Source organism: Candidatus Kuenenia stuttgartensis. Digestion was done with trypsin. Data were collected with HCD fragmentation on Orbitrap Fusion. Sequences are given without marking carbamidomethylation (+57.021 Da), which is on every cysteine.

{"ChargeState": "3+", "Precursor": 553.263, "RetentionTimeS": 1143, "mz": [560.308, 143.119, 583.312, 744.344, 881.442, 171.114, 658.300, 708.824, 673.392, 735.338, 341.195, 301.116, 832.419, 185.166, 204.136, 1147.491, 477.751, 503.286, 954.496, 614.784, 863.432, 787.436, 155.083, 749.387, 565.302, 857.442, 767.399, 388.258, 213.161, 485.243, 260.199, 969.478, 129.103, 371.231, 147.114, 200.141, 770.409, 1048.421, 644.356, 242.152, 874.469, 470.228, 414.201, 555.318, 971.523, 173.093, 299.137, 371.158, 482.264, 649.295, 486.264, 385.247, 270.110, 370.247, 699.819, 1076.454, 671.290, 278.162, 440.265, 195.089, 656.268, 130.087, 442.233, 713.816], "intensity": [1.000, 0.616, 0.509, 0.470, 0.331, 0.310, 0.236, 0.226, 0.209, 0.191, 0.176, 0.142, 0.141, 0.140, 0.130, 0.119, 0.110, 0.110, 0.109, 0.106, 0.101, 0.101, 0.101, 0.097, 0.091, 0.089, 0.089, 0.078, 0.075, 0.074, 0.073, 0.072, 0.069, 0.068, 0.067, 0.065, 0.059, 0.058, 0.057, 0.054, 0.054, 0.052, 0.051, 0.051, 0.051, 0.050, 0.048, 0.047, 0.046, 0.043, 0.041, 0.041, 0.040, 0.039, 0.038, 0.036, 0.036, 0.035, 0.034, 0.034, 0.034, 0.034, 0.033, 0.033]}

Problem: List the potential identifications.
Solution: AVATSGSDHGMGFVHGK [99%]

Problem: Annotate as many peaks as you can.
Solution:
y1-H2O	129.103
y1-NH3	130.087
a2	143.119
y1	147.114
b2	171.114
y2	204.136
b3	242.152
y3	341.195
y4	440.265
y9^2	485.243
y12^2	614.784
y6	644.356
y13-H2O^2	649.295
y13^2	658.300
y14-H2O^2	699.819
y14^2	708.824
y15-H2O^2	735.338
y15^2	744.344
y8	832.419
y9	969.478

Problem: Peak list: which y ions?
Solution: y1, y2, y3, y4, y6, y8, y9, y12, y13, y14 and y15.